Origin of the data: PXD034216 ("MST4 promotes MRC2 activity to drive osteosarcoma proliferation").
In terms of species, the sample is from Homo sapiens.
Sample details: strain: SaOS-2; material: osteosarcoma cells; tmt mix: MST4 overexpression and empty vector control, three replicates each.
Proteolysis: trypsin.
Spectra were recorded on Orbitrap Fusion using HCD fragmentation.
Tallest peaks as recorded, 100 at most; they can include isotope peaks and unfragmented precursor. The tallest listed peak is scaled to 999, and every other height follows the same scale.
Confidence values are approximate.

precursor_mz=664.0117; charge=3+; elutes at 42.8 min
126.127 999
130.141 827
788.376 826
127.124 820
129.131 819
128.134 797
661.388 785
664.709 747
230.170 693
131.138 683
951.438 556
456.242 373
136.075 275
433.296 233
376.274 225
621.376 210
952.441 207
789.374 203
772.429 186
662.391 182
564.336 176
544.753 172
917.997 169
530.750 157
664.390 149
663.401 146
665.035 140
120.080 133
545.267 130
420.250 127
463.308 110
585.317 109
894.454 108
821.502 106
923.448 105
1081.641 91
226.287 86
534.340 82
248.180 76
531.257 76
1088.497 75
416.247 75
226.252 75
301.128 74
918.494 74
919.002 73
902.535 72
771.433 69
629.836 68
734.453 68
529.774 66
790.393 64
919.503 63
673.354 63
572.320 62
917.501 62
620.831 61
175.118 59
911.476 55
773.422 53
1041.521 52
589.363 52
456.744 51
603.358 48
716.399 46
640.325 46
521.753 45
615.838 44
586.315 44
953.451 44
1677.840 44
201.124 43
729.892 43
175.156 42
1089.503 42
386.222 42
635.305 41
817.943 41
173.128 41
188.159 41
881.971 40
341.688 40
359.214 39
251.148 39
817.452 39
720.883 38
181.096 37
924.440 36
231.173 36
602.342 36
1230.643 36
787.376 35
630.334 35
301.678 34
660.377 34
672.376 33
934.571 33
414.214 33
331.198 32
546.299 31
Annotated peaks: 376.274 is y1+ +K(+229.16), 433.296 is y2+ +G, 564.336 is y3+ +M, 661.388 is y4+ +P, 331.198 is y4++, 902.535 is y6+ +LQ, 416.247 is b1+ +(+229.16)-W, 673.354 is b3+ +EQ, 788.376 is b4+ +D, 951.438 is b5+ +Y, 1088.497 is b6+ +H, 544.753 is b6++, 923.448 is a5+, 414.214 is internal-YHL, 136.075 is imm. Y, 230.170 is intact tag, 126.127 is tag reporter, 127.124 is tag reporter, 128.134 is tag reporter, 129.131 is tag reporter, 130.141 is tag reporter, 131.138 is tag reporter, 231.173 is intact tag 13C, 662.391 is y4+ 13C, 789.374 is b4+ 13C, 952.441 is b5+ 13C, 953.451 is b5+ 13C2, 1089.503 is b6+ 13C
Sequence: (+229.16)-WEQDYHLQPMGK(+229.16) (confidence 0.99)
Error: -2.6 ppm
Matched intensity: 63%
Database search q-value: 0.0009
Protein match: Anoctamin-6 (ANO6, Q4KMQ2)
Position in protein: 649-660
Neutral mass: 1989.013 Da
Residues whose order the peaks leave open: E2-Q3, L7-Q8